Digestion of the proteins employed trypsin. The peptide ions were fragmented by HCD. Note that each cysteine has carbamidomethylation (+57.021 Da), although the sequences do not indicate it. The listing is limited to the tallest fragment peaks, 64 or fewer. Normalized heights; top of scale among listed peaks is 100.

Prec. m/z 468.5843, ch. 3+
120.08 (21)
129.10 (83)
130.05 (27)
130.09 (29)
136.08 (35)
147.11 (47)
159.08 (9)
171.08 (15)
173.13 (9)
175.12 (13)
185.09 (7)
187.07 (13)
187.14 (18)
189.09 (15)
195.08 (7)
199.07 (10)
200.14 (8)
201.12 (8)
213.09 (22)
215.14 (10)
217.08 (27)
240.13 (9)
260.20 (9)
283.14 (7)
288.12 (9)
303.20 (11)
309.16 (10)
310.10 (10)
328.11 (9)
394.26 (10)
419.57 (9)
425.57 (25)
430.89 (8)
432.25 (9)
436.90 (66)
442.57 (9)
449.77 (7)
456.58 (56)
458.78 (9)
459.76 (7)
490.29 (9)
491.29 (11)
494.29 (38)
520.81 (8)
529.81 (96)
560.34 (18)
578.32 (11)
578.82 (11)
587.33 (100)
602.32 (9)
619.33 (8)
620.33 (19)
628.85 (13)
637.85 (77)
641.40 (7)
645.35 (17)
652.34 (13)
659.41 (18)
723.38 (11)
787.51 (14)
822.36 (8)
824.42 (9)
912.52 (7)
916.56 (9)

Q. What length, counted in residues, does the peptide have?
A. Length: 13 residues.

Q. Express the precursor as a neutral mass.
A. 1402.731 Da, where the mass equals 3 times (m/z − 1.00728).

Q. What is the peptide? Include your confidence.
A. (+42.01)-STDAAEKVKEGVK
Confidence: near certain
Lower-ranked matches: none found

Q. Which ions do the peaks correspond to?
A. 147.11 -> y1, 303.20 -> y3, 432.25 -> y4, 560.34 -> y5, 659.41 -> y6, 787.51 -> y7, 394.26 -> y7++, 458.78 -> y8++, 494.29 -> y9++, 529.81 -> y10++, 587.33 -> y11++, 637.85 -> y12++, 425.57 -> y12+++, 130.05 -> b1, 129.10 -> y1-H2O, 130.09 -> y1-NH3, 641.40 -> y6-H2O, 449.77 -> y8-H2O++, 520.81 -> y10-H2O++, 578.32 -> y11-H2O++, 578.82 -> y11-NH3++, 628.85 -> y12-H2O++, 213.09 -> b2-H2O, 328.11 -> b3-H2O, 159.08 -> internal DA-CO, 187.07 -> internal DA, 189.09 -> internal TD-CO, 199.07 -> internal TD-H2O, 217.08 -> internal TD, 288.12 -> internal TDA